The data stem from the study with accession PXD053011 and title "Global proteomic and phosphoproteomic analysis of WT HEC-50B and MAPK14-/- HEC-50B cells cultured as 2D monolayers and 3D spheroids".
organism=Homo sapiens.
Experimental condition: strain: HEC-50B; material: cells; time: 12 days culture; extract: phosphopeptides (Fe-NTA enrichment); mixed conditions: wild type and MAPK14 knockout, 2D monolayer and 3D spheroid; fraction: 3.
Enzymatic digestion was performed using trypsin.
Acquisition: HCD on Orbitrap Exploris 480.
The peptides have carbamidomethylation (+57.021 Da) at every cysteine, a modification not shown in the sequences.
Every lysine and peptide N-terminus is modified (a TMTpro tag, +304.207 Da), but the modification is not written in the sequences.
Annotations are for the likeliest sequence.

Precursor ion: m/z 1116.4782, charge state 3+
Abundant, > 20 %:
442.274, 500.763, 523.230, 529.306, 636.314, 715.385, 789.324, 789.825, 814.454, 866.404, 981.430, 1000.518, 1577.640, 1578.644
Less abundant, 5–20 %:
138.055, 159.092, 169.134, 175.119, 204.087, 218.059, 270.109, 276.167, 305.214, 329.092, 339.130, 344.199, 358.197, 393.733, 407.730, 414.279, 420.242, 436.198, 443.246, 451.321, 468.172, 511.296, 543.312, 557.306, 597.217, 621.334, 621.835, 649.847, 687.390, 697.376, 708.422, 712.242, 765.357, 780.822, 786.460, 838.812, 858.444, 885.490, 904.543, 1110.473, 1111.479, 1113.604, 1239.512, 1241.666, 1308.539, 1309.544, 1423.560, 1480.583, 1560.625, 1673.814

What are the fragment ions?
175.119 is y1 +R | 276.167 is y2 +T | 436.198 is y3 +C | 523.230 is y4 +S | 636.314 is y5 +L | 765.357 is y6 +E | 866.404 is y7 +T | 981.430 is y8 +D | 1110.473 is y9 +E | 1239.512 is y10 +E | 442.274 is b1 +H | 529.306 is b2 +S | 715.385 is b3 +W | 358.197 is b3^2 | 814.454 is b4 +V | 407.730 is b4^2 | 885.490 is b5 +A | 443.246 is b5^2 | 1000.518 is b6 +D | 500.763 is b6^2 | 1113.604 is b7 +I | 557.306 is b7^2 | 1241.666 is b8 +Q | 621.334 is b8^2 | 649.847 is b9^2 +G | 1308.539 is y11-H3PO4 | 1423.560 is y12-H3PO4 | 1480.583 is y13-H3PO4 | 1577.640 is y14-H3PO4 | 789.324 is y14-H3PO4^2 | 511.296 is b2-H2O | 697.376 is b3-H2O | 1578.644 is b25-NH3^2 | 414.279 is a1 | 687.390 is a3 | 786.460 is a4 | 218.059 is int(GC) | 270.109 is int(DPG) | 159.092 is imm. W | 305.214 is tag ion | 621.835 is b8^2 isotope | 789.825 is y14-H3PO4^2 isotope | 1111.479 is y9 isotope | 1309.544 is y11-H3PO4 isotope

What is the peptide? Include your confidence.
#1 HSWVADIQGCVDPGDS[Phospho]EEDTELSCTR (prob. 99%)

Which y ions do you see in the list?
y1, y2, y3, y4, y5, y6, y7, y8, y9 and y10.